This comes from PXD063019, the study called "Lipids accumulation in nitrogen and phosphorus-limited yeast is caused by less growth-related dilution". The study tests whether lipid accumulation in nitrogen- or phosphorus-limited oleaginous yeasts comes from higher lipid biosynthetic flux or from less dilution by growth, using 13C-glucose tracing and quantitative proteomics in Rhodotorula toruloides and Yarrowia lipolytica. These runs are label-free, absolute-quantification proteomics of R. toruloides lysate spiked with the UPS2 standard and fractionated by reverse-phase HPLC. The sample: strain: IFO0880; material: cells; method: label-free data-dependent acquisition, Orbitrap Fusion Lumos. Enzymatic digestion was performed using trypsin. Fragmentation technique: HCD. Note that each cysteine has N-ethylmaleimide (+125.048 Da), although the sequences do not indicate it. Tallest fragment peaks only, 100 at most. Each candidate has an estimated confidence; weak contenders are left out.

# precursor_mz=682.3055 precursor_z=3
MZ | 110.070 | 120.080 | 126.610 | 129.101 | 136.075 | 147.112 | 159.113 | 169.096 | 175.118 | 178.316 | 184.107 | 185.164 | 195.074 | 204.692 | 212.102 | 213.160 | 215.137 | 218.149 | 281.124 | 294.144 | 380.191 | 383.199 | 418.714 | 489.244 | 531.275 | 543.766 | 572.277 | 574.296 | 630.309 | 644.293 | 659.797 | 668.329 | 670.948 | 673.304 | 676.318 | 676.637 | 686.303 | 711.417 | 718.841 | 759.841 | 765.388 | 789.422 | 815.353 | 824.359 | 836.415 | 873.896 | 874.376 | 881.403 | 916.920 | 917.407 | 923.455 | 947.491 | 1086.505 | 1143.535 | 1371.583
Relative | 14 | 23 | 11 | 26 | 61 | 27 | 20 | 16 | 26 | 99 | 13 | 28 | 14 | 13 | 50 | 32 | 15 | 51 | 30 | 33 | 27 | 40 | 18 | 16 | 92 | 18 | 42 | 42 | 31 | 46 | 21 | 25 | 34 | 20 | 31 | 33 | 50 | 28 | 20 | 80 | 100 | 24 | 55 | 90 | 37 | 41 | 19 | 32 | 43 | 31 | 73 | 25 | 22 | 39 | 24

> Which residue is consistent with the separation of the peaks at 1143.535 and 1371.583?
Gap: 228.048 | Match: cysteine (C) with N-ethylmaleimide | Residue mass: 228.057

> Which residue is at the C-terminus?
That is lysine (K).

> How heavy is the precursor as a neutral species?
The expression (m/z − 1.00728) × 3 evaluates to 2043.895 Da.

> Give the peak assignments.
147.112  y1
218.149  y2
531.275  y5
668.329  y6
765.388  y7
383.199  y7 2+
836.415  y8
418.714  y8 2+
923.455  y9
1086.505  y10
543.766  y10 2+
1143.535  y11
572.277  y11 2+
1371.583  y12
686.303  y12 2+
759.841  y13 2+
824.359  y14 2+
873.896  y15 2+
917.407  y16 2+
644.293  y17 3+
212.102  b2
129.101  y1-H2O
815.353  y14-H2O 2+
195.074  b2-NH3
281.124  b3-H2O
380.191  b4-H2O
184.107  a2
676.637  precursor-NH3 3+
169.096  internal AP
110.070  imm. H
120.080  imm. F
136.075  imm. Y

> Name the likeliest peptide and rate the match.
NPSVEFCGYSAPHPSEAK (very strong)